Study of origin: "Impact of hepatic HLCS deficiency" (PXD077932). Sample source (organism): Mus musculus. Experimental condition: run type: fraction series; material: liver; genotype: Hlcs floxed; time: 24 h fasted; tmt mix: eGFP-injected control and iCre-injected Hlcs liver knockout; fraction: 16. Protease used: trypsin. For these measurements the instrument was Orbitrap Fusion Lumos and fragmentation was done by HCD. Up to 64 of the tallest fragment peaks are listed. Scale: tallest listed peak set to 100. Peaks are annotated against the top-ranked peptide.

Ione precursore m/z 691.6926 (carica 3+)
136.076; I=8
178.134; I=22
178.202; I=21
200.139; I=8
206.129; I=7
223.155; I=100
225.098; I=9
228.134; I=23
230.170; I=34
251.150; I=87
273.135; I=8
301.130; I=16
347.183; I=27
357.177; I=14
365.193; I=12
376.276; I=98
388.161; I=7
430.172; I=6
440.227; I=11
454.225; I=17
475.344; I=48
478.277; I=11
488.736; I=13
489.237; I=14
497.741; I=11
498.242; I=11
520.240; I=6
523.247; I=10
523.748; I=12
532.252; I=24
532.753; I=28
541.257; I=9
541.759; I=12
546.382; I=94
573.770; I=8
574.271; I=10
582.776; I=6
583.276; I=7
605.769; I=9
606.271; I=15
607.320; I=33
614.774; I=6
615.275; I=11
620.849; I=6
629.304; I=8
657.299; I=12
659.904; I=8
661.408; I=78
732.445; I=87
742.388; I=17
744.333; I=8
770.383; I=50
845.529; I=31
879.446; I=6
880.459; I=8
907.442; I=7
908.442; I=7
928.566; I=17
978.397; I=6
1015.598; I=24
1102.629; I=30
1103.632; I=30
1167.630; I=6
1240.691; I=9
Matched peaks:
223.16 → a2+
376.28 → y1+
546.38 → y3+
251.15 → b2+
732.45 → y5+
661.41 → y4+
770.38 → b6+
475.34 → y2+
230.17 → cleaved tag
607.32 → b5+
845.53 → y6+
1103.63 → y9-CH4SO+ isotope
1102.63 → y9-CH4SO+
532.75 → b9-H2O++ isotope
347.18 → b3-H2O+
1015.60 → y8-CH4SO+
532.25 → b9-H2O++
228.13 → internal LN
928.57 → y7-CH4SO+
742.39 → a6+
454.23 → b7++
301.13 → internal YH
357.18 → internal NLE
489.24 → b8-H2O++ isotope
488.74 → b8-H2O++
541.76 → b9++ isotope
365.19 → b3+
498.24 → b8++ isotope
478.28 → b4+
497.74 → b8++
541.26 → b9++
605.77 → b10-H2O++
225.10 → internal HS
273.14 → internal YH-CO
200.14 → internal LN-CO
136.08 → immonium Y
908.44 → b7+ isotope
907.44 → b7+
388.16 → internal YHS
614.77 → b10++
430.17 → internal EYH
879.45 → a7+
520.24 → internal NLEY
Shortlist: {"HLNLEYHSSM(ox)IADAVK(tmt)": "99%"}
Mods: oxidation on M10 and a TMT 6/10/11-plex tag on K16 | Error: -0.2 ppm | Share of listed intensity explained: 85% | Neutral mass: 2072.056 Da